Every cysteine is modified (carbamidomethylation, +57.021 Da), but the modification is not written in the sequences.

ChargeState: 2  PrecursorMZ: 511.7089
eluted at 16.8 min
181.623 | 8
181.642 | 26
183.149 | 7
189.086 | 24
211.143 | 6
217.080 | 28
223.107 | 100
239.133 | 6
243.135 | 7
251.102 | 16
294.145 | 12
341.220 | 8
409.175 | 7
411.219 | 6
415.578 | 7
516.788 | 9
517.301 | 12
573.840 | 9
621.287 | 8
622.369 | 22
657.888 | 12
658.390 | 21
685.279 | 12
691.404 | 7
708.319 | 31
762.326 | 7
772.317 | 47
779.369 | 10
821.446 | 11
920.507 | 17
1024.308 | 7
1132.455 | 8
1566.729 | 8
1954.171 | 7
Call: SYSFEDM(+15.99)K
Estimated confidence: confident
Chemical formula: C44H63N9O17S | Calculated monoisotopic mass: 1021.4063 Da | Precursor error: -2.9 ppm | Matched intensity: 44% | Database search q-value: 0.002 | Protein: Thiosulfate:glutathione sulfurtransferase (RDL1, Q12305) | Location: 24-31 | Order not fixed by the main ion series: S1-Y2, F4-E5, M7-K8
Assigned peaks: y2 +M(+15.99)K 294.145, y3 +D 409.175, y5 +FE 685.279, y6 +S 772.317, b2 +SY 251.102, y5-CH4SO 621.287, y6-CH4SO 708.319, a2 223.107

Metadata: Taxonomy: Saccharomyces cerevisiae. Conditions of this sample: strain: BY4741; material: isolated vacuoles; genotype: wild type; time: stationary phase. The sample was digested using trypsin. Spectra from Orbitrap Eclipse, fragmentation method HCD.